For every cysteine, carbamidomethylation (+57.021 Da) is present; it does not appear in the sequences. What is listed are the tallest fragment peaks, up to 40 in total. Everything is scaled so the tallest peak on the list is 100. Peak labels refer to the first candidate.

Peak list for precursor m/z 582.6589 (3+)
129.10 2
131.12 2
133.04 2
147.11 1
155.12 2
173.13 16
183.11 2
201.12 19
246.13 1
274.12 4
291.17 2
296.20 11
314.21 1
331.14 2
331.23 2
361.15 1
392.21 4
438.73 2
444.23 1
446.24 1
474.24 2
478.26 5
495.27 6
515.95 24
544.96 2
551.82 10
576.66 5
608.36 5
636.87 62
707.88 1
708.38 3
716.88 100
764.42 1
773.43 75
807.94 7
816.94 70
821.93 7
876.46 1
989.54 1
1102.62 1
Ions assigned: y1 = 147.11, y3 = 291.17, y4 = 392.21, y8 = 876.46, y8^2 = 438.73, y9 = 989.54, y9^2 = 495.27, y10 = 1102.62, y10^2 = 551.82, y11^2 = 608.36, y12^2 = 636.87, y13^2 = 716.88, y13^3 = 478.26, y14^2 = 773.43, y14^3 = 515.95, y15^2 = 816.94, y15^3 = 544.96, b2 = 201.12, b3 = 314.21, b4 = 474.24, y1-H2O = 129.10, y13-H2O^2 = 707.88, y13-NH3^2 = 708.38, y14-H2O^2 = 764.42, y15-H2O^2 = 807.94, b2-H2O = 183.11, b3-H2O = 296.20, a2 = 173.13, a4 = 446.24, precursor-H2O^3 = 576.66, int LC-CO = 246.13, int LC = 274.12, int LCG = 331.14, int SLC = 361.15, int LCGL = 444.23, Imm-C(cam) = 133.04
Sequence: LSLCGLLLQRAETGSK (confidence 0.99)
Formula: C74H132N22O24S
Mass error: +2.5 ppm
Neutral mass: 1744.955 Da
Order taken from the database: Q9-E12, G14-S15

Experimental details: Recorded for this sample: run type: standard. The peptide ions were fragmented by HCD. The sample consists of synthetic peptides.